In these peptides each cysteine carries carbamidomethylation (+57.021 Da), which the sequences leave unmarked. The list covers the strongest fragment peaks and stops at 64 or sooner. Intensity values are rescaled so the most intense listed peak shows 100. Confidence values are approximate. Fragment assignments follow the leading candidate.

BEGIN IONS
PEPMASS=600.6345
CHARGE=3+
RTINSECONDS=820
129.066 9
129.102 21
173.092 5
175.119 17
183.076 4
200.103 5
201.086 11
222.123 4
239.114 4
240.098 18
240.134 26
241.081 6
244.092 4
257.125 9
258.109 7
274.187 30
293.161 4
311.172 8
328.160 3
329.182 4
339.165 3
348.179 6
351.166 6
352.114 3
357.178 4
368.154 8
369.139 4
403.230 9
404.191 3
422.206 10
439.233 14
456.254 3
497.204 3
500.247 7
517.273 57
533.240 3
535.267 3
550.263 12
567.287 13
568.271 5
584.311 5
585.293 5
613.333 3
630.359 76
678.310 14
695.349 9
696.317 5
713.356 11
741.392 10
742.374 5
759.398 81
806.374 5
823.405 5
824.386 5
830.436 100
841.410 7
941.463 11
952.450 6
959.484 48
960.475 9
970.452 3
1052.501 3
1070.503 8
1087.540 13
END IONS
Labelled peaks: 175.119 y1 | 274.187 y2 | 403.230 y3 | 517.273 y4 | 630.359 y5 | 759.398 y6 | 830.436 y7 | 959.484 y8 | 1087.540 y9 | 329.182 b3 | 585.293 b5 | 713.356 b6 | 357.178 b6(2+) | 841.410 b7 | 970.452 b8 | 500.247 y4-NH3 | 613.333 y5-NH3 | 741.392 y6-H2O | 742.374 y6-NH3 | 941.463 y8-H2O | 1070.503 y9-NH3 | 535.267 y9-H2O(2+) | 240.134 b2-H2O | 311.172 b3-H2O | 439.233 b4-H2O | 567.287 b5-H2O | 568.271 b5-NH3 | 695.349 b6-H2O | 348.179 b6-H2O(2+) | 823.405 b7-H2O | 824.386 b7-NH3 | 952.450 b8-H2O | 173.092 int. EA-CO | 183.076 int. EA-H2O | 200.103 int. AQ | 201.086 int. EA | 240.098 int. QE-H2O | 244.092 int. NE | 257.125 int. QQ | 258.109 int. QE | 328.160 int. AQQ | 456.254 int. KAQQ
Peptide candidates:
  EKAQQQQEAELNEVR - 0.99
Modifications: none
Elemental formula: C73H122N24O29
Theoretical neutral mass: 1798.8810 Da
Explained intensity: 83%
Cleavages seen: 11 of 14
Protein's organism: Sordaria macrospora

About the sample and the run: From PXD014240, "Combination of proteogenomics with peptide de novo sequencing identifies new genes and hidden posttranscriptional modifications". Organism of origin: Sordaria macrospora. Experimental condition: strain: R19027 (wild type); genotype: wild type; genome: PRJNA391581; material: mycelium; time: 7 days; medium: BMM liquid medium; method: trypsin digestion, pH 8. Peptides were produced with trypsin as the protease.